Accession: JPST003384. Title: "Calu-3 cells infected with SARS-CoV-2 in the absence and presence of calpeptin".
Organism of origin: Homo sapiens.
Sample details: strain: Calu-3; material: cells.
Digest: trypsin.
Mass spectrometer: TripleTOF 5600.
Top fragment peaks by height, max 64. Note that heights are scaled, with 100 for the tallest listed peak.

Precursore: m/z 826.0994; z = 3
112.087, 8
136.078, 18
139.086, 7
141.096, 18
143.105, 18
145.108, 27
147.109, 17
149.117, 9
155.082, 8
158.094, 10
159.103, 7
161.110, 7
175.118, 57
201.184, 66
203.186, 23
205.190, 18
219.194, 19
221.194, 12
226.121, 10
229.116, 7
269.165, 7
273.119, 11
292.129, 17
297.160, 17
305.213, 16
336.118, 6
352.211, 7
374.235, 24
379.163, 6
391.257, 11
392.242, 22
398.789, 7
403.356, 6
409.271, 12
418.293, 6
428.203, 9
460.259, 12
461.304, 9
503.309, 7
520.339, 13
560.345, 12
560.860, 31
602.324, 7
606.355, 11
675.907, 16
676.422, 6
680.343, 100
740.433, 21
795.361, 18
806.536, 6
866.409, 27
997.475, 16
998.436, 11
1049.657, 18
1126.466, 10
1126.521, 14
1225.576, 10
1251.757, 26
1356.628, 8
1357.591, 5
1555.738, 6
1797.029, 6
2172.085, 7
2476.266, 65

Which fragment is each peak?
y1 (175.118), y4 (460.259), y6 (680.343), y7 (795.361), y8 (866.409), y10 (1126.466), y11 (1225.576), y12 (1356.628), b1 (392.242), b3^2 (461.304), b5 (1049.657), b6^2 (560.860), b7 (1251.757), b8^2 (675.907), b9^2 (740.433), y1-NH3 (158.094), y2-NH3 (273.119), b2-H2O (806.536), int. PG (155.082), int. PGA (226.121), int. GYA (292.129), int. PGAA (297.160), imm. R-NH3 (112.087), imm. Y (136.078), cleaved tag (305.213)

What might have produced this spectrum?
(itraq8)-SK(itraq8)PGAAMVEMADGYAVDR
ID confidence: confident
Close rivals: none found

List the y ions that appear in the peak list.
y1, y4, y6, y7, y8, y10, y11 and y12.

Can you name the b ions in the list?
b1, b3, b5, b6, b7, b8 and b9.